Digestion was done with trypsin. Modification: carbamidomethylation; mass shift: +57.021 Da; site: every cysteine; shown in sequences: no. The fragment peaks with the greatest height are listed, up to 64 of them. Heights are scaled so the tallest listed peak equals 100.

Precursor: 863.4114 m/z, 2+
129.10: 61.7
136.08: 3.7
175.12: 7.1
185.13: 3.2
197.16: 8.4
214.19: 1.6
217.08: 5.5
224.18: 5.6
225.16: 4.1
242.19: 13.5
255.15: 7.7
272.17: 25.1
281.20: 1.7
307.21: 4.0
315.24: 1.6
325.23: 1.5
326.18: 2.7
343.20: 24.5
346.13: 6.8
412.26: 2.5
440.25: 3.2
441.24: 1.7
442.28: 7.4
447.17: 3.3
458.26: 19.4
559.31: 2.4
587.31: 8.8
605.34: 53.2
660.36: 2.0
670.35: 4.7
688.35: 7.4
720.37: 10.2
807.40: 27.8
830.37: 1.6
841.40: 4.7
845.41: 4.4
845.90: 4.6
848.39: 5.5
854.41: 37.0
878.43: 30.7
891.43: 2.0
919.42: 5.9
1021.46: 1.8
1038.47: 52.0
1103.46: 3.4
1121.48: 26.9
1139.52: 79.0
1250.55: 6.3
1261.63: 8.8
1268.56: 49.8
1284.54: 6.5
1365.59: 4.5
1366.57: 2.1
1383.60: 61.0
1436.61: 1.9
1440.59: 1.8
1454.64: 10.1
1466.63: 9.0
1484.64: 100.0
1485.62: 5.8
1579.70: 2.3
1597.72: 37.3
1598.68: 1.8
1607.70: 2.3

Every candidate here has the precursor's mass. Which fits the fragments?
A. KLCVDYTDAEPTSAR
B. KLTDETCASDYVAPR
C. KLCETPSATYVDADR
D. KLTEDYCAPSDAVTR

B: KLTDETCASDYVAPR. b and y ions with a match: 4 for A, 22 for B, 4 for C and 7 for D.

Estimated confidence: 99%
Matched peaks: y1 175.12, y2 272.17, y4 442.28, y5 605.34, y6 720.37, y7 807.40, y8 878.43, y9 1038.47, y10 1139.52, y11 1268.56, y13 1484.64, y14 1597.72, b2 242.19, b4 458.26, b5 587.31, b6 688.35, b7 848.39, b8 919.42, b10 1121.48, b11 1284.54, b12 1383.60, b13 1454.64, y2-NH3 255.15, y3-NH3 326.18, y11-H2O 1250.55, y13-H2O 1466.63, y14-H2O 1579.70, b2-H2O 224.18, b2-NH3 225.16, b3-H2O 325.23, b4-H2O 440.25, b4-NH3 441.24, b6-H2O 670.35, b7-H2O 830.37, b10-H2O 1103.46, b12-H2O 1365.59, a2 214.19, a3 315.24, a5 559.31, a6 660.36, a8 891.43, prec-H2O^2 854.41, int. TD 217.08, int. TDE 346.13, int. TDET 447.17, imm. Y 136.08